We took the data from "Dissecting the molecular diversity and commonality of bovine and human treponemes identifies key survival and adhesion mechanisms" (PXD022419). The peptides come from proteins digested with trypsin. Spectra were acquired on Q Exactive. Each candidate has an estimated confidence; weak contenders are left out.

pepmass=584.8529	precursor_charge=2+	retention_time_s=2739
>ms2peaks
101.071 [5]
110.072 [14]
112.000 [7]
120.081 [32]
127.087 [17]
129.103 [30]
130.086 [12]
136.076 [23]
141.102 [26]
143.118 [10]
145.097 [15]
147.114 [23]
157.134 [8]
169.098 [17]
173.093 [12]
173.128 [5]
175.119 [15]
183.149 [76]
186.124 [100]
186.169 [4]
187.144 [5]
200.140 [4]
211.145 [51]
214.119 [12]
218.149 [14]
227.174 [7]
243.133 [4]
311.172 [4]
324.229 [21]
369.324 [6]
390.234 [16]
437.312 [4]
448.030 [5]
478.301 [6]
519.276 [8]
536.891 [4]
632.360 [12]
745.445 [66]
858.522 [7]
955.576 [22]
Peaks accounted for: 147.114 is y1 +K | 218.149 is y2 +A | 390.234 is y4 +TA | 519.276 is y5 +E | 632.360 is y6 +L | 745.445 is y7 +I | 858.522 is y8 +I | 955.576 is y9 +P | 478.301 is y9 2+ | 214.119 is b2 +NV | 311.172 is b3 +P | 129.103 is y1-H2O | 130.086 is y1-NH3 | 200.140 is y2-H2O | 186.124 is a2 | 145.097 is int(TA-CO) | 173.093 is int(TA) | 183.149 is int(PI-CO) | 211.145 is int(PI) | 227.174 is int(II) | 243.133 is int(LE) | 324.229 is int(PII) | 437.312 is int(PIIL)
Top hit: NVPIILETAAK
Conf.: firm, 99%
Molecular formula: C53H93N13O16; Calculated monoisotopic mass: 1167.6863 Da; Cleavages seen: 8 of 10; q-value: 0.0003; From protein: HPr kinase/phosphorylase (hprK, S6A2R6); Residues: 280-290; Precursor neutral mass: 1167.691 Da